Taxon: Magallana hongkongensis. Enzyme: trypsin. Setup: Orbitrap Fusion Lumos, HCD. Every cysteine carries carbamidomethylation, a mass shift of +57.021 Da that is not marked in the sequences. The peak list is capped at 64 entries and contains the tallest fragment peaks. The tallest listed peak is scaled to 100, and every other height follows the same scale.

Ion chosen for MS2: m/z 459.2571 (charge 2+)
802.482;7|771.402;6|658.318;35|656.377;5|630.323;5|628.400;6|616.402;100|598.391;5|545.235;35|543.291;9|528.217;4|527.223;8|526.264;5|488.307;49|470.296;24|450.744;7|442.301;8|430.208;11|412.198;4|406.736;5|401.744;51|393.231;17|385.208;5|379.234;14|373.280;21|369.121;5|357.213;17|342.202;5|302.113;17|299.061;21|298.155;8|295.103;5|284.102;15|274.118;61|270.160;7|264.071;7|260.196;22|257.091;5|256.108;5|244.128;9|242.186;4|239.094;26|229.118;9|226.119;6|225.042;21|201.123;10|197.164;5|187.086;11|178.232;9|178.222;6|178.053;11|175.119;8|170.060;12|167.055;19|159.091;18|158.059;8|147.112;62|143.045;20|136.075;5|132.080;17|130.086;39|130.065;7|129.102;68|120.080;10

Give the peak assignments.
[(129.102, "y1-H2O"), (130.086, "y1-NH3"), (147.112, "y1"), (159.091, "imm W"), (201.123, "int(DI-CO)"), (229.118, "int(DI)"), (242.186, "y2-H2O"), (244.128, "int(KD)"), (260.196, "y2"), (274.118, "a2"), (284.102, "b2-H2O"), (302.113, "b2"), (342.202, "int(DIL)"), (357.213, "int(KDI)"), (373.280, "y3"), (393.231, "y6-NH3++"), (401.744, "y6++"), (412.198, "b3-H2O"), (430.208, "b3"), (450.744, "parent-NH3++"), (470.296, "y4-H2O"), (488.307, "y4"), (527.223, "b4-H2O"), (543.291, "int(WKDI)"), (545.235, "b4"), (598.391, "y5-H2O"), (616.402, "y5"), (630.323, "a5"), (658.318, "b5"), (771.402, "b6"), (802.482, "y6")]

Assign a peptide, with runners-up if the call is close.
DWKDILK, 99%

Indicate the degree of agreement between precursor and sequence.
The error is -2.4 ppm relative to the theoretical m/z of 459.2582.

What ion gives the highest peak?
m/z: 616.402 | Ion: y5 | Description: the last 5 residues (KDILK), charge 1+

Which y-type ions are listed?
y1, y2, y3, y4, y5 and y6.

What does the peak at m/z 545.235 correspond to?
Peak at m/z 545.235, assigned b4: the first 4 residues (DWKD), charge 1+.